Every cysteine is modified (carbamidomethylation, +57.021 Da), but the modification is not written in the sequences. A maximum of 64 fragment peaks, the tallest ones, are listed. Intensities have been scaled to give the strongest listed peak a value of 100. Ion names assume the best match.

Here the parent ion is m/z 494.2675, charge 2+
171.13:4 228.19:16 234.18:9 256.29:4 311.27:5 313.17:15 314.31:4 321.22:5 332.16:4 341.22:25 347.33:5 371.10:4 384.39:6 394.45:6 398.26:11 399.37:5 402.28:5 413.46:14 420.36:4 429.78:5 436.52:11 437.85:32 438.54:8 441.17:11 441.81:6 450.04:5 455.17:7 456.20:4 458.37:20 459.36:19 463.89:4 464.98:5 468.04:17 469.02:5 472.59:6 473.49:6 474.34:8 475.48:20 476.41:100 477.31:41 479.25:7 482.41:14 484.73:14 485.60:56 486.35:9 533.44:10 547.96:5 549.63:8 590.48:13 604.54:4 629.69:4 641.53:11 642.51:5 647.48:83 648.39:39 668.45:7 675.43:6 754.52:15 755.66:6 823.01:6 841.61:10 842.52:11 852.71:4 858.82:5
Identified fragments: {"y2": 234.18, "y3": 347.33, "y4": 533.44, "y5": 590.48, "y6": 647.48, "y8^2": 437.85, "b2": 228.19, "b3": 341.22, "b4": 398.26, "b6": 641.53, "b7": 754.52, "b8": 841.61, "a3": 313.17, "precursor-18^2": 485.60, "b6 13C": 642.51, "y6 13C": 648.39, "b7 13C": 755.66}
Peptide call: (ac)-ANLGGWLSK [firm]
Elemental formula: C45H70N12O13 | Theoretical neutral mass: 986.5185 Da | Error: +1.9 ppm | Backbone bonds with an ion: 8 of 8 | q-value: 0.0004 | Measured neutral mass: 986.520 Da

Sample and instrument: Species sampled: Selaginella moellendorffii. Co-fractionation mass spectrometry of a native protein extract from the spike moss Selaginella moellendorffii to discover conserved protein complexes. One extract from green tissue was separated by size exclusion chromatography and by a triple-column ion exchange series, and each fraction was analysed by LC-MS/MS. Sample conditions: run type: fraction series; material: green tissue; extract: native protein extract, size exclusion chromatography; fraction: SEC fraction 33. The digest was prepared with trypsin. These spectra were measured on Orbitrap Fusion Lumos. Fragment masses are of low resolution, good to about 0.5 m/z.